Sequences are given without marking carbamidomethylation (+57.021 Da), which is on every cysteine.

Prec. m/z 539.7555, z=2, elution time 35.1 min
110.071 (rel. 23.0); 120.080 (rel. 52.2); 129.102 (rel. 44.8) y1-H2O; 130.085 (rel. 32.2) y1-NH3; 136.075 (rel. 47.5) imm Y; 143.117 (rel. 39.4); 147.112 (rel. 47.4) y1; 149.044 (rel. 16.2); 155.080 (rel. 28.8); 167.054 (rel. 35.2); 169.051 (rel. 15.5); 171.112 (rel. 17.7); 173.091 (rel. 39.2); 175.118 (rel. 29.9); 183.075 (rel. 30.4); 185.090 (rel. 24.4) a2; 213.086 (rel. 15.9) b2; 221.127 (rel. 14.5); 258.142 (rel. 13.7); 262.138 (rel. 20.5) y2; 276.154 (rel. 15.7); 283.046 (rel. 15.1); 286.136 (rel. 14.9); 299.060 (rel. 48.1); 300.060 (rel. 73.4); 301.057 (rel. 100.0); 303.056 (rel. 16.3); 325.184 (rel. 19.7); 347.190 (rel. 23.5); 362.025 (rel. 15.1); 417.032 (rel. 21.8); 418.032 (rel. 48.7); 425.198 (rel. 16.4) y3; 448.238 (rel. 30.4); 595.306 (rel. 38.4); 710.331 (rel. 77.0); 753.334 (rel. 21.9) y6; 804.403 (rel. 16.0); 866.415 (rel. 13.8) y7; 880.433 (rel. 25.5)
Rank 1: DPLDNVYDK 0.99
Formula: C47H71N11O18; Error: -1.3 ppm; Matched intensity: 23%; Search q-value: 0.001; Order not fixed by the main ion series: D1-P2, D4-V6

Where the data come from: Protein cleavage by trypsin. Run on Q Exactive HF-X.